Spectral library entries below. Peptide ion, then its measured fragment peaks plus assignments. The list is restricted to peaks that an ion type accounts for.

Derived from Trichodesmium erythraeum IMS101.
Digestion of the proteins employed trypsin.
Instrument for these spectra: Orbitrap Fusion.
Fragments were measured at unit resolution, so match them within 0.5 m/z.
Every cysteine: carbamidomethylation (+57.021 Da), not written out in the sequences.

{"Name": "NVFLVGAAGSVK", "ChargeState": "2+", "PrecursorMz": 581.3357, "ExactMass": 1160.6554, "peaks": [[129.1, 12, "y1-H2O"], [147.1, 8, "y1"], [186.2, 100, "a2"], [214.1, 41, "b2"], [228.1, 7, "y2-H2O"], [333.2, 11, "y3 or a3"], [343.2, 7, "b3-H2O"], [344.2, 11, "b3-NH3"], [361.2, 49, "b3"], [362.2, 7, "b3 isotope"], [390.2, 20, "y4"], [443.3, 9, "y5-H2O"], [461.2, 20, "y5"], [474.2, 8, "b4"], [532.3, 10, "y6"], [571.3, 6, "y7-H2O"], [589.3, 84, "y7"], [590.3, 19, "y7 isotope"], [688.4, 72, "y8"], [689.4, 21, "y8 isotope"], [784.4, 7, "y9-NH3"], [801.4, 49, "y9"], [802.4, 21, "y9 isotope"], [931.5, 6, "y10-NH3"], [948.5, 68, "y10"], [949.5, 30, "y10 isotope"]]}
ID confidence: firm, 99%

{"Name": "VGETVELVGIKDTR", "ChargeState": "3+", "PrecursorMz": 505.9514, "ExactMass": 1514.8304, "peaks": [[276.4, 100, "y2"], [391.4, 6, "y3"], [394.9, 6, "y7++"], [451.4, 7, "y8++"], [515.9, 12, "y9++"], [519.4, 14, "y4"], [565.4, 7, "y10++"], [616.0, 6, "y11++"], [632.5, 7, "y5"], [689.5, 87, "y6"], [690.4, 33, "y6 isotope"], [708.9, 9, "y13++"], [788.5, 60, "y7"], [789.5, 26, "y7 isotope"], [901.6, 36, "y8"], [902.5, 19, "y8 isotope"], [1030.6, 51, "y9"], [1031.6, 29, "y9 isotope"], [1129.6, 9, "y10"], [1130.6, 6, "y10 isotope"]]}
ID confidence: firm, 99%

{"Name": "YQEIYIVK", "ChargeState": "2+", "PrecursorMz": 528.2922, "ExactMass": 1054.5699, "peaks": [[129.2, 100, "y1-H2O"], [147.1, 99, "y1"], [246.2, 59, "y2"], [292.1, 45, "b2"], [359.2, 63, "y3"], [517.2, 48, "b4-NH3"], [519.3, 40, "precursor-H2O++"], [522.4, 60, "y4"], [635.4, 47, "y5"], [764.5, 73, "y6"]]}
ID confidence: firm, 99%